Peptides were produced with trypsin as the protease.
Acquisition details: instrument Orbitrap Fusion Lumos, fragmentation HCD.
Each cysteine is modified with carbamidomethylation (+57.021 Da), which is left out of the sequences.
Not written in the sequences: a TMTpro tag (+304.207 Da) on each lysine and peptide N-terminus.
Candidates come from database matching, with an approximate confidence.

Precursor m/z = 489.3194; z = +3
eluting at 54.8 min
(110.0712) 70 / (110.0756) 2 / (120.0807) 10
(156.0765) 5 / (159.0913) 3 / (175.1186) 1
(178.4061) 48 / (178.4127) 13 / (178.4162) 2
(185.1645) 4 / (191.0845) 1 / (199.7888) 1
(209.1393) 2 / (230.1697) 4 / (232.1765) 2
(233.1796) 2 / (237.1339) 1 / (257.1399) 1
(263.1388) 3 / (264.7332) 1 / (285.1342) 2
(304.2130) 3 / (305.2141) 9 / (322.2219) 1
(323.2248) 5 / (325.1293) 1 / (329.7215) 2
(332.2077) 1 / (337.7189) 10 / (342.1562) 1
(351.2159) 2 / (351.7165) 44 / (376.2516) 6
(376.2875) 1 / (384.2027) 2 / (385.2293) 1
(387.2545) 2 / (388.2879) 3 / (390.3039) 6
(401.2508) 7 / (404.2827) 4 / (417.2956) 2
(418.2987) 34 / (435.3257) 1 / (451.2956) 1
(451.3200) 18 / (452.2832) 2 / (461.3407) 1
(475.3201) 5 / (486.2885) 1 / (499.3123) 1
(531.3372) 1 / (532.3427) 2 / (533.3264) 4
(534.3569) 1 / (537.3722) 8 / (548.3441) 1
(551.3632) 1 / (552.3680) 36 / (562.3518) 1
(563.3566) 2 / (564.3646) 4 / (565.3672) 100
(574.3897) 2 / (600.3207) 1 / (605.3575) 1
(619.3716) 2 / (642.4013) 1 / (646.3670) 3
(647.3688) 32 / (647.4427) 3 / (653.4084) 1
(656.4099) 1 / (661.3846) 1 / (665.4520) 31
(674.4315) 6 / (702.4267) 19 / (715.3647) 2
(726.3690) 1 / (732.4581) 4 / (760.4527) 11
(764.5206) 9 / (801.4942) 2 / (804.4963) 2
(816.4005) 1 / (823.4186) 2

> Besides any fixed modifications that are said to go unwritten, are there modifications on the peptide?
Modifications to report: none.

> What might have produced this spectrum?
IFHVLTK [99%]

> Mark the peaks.
451.3200 y1
552.3680 y2
665.4520 y3
764.5206 y4
451.2956 y5++
418.2987 b1
565.3672 b2
702.4267 b3
351.7165 b3++
801.4942 b4
401.2508 b4++
534.3569 y2-H2O
647.4427 y3-H2O
499.3123 b6-H2O++
390.3039 a1
537.3722 a2
674.4315 a3
209.1393 internal HV-CO
237.1339 internal HV
257.1399 internal FH-CO
285.1342 internal FH
384.2027 internal FHV
110.0712 imm. H
120.0807 imm. F
305.2141 whole tag

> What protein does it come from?
Constitutive coactivator of PPAR-gamma-like protein 1 (FAM120A, Q9NZB2), residues 572 to 578.